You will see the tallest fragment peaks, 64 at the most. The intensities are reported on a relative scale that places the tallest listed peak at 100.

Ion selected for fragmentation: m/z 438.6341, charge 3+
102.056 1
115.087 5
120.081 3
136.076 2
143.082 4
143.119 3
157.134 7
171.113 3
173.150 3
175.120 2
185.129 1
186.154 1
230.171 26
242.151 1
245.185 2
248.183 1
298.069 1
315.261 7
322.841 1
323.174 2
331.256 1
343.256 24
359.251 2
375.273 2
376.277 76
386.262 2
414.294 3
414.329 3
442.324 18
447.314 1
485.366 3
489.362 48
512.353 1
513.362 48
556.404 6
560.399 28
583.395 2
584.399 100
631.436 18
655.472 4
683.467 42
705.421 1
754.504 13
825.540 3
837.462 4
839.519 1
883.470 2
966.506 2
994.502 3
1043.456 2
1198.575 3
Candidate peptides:
1. (+229.16)-LVAAVAALK(+229.16) (firm)
Chemical formula: C56[13C]8H114N12[15N]2O14
Calculated mass: 1312.8848 Da
Precursor error: -3.3 ppm
Explained intensity: 91%
Backbone bonds with an ion: 8 of 8
Protein's organism: Cupriavidus necator
Precursor neutral mass: 1312.880 Da
Ion assignments: 376.277 y1, 489.362 y2, 245.185 y2++, 560.399 y3, 631.436 y4, 343.256 b1, 442.324 b2, 513.362 b3, 584.399 b4, 683.467 b5, 754.504 b6, 825.540 b7, 359.251 y1-NH3, 315.261 a1, 414.329 a2, 485.366 a3, 556.404 a4, 655.472 a5, 115.087 AA-CO internal, 143.082 AA internal, 143.119 VA-CO internal, 157.134 AL-CO internal, 171.113 VA internal, 185.129 AL internal, 242.151 VAA internal, 230.171 whole tag

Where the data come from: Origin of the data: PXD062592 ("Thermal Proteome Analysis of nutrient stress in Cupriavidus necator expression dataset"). Sample origin: Cupriavidus necator H16. Conditions of this sample: strain: H16; material: cells. The protease used was trypsin. Which instrument? Q Exactive. Processing: isotope clusters collapsed and converted to charge 1; other peaks left as measured.